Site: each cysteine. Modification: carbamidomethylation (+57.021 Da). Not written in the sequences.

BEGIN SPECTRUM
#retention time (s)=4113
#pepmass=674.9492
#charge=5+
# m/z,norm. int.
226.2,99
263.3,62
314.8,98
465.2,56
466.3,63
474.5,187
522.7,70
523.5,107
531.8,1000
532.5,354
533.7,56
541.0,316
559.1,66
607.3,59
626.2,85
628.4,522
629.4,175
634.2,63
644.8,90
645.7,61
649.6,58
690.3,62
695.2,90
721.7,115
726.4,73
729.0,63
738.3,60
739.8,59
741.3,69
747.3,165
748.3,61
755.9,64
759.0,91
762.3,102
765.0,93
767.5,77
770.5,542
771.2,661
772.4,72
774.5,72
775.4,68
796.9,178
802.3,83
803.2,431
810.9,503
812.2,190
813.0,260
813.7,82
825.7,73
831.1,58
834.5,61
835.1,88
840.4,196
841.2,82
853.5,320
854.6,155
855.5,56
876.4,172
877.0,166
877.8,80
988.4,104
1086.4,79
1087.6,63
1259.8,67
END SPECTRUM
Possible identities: {"DIDRYRKDPEGFMKPAELNEIPKPAGKAGQ": "secure, 99%"}
Precursor error: -1.3 ppm | Intensity explained: 50% | Bonds covered: 10 of 29 | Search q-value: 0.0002 | Protein: Eukaryotic translation initiation factor 3 subunit C (nip1, O14164) | Protein's organism: Schizosaccharomyces pombe | Measured neutral mass: 3369.710 Da
Identified fragments: y7++ = 314.8; b7++ = 474.5; b8++ = 531.8; y16+++ = 541.0; y7 = 628.4; y7 isotope = 629.4; b10++ = 644.8; y20+++ = 695.2; b18+++ = 721.7; y14++ = 726.4; b12++ = 747.3; y15++ = 762.3; y22+++ = 770.5; y16++ = 810.9; b21+++ = 840.4; y9 = 853.5; y9 isotope = 854.6; b14++ = 876.4; b21++ = 1259.8

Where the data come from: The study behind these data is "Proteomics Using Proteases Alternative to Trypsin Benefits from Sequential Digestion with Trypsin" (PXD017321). The sample is from Schizosaccharomyces pombe OY26. Conditions of this sample: strain: oy26; material: whole cell lysate; extract: in-gel digest with AspN. Enzyme used for proteolysis: Asp-N. Instrument: LTQ Orbitrap Elite (fragmentation by CID). MS2 resolution: low (0.5 m/z tolerance).